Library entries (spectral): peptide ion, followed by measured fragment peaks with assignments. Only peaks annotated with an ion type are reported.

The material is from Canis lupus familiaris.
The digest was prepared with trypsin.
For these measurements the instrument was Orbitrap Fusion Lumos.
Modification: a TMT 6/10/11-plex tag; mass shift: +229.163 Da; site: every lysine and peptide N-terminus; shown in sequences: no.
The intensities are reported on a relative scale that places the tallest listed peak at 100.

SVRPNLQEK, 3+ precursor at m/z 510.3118
230.170  100 (whole tag)
286.690  14 (b3 2+)
317.202  14 (b1)
325.188  7 (internal PNL)
376.276  63 (y1)
383.725  8 (b5-NH3 2+)
388.277  8 (a2)
416.271  17 (b2)
487.310  10 (y2-H2O)
505.318  43 (y2)
555.346  65 (b3-NH3)
616.352  20 (y3-NH3)
633.377  37 (y3)
652.396  13 (b4-NH3)
766.439  26 (b5-NH3)
957.561  22 (y6)
Estimated probability: 99%

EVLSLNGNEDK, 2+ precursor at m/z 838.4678
230.170  100 (whole tag)
331.218  23 (a1)
359.213  74 (b1)
376.276  55 (y1)
458.280  43 (b2)
571.365  33 (b3)
620.343  23 (y3)
658.395  33 (b4)
791.401  16 (y5)
829.956  19 (p-NH3 2+)
905.453  34 (y6)
1018.525  13 (y7)
1105.562  22 (y8)
1218.654  23 (y9)
1283.625  15 (b10-NH3)
1300.658  20 (b10)
Estimated probability: 99%

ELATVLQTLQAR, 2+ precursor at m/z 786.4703
175.119  42 (y1)
230.170  71 (whole tag)
331.218  48 (a1)
359.213  100 (b1)
374.215  19 (y3)
444.303  15 (a2)
472.298  62 (b2)
543.336  37 (b3)
644.383  73 (b4)
716.411  17 (y6)
725.437  15 (b5-H2O)
743.453  72 (b5)
829.493  39 (y7)
856.533  40 (b6)
928.560  36 (y8)
984.598  22 (b7)
1029.609  47 (y9)
1067.633  19 (b8-H2O)
1100.646  77 (y10)
1213.729  70 (y11)
Estimated probability: 99%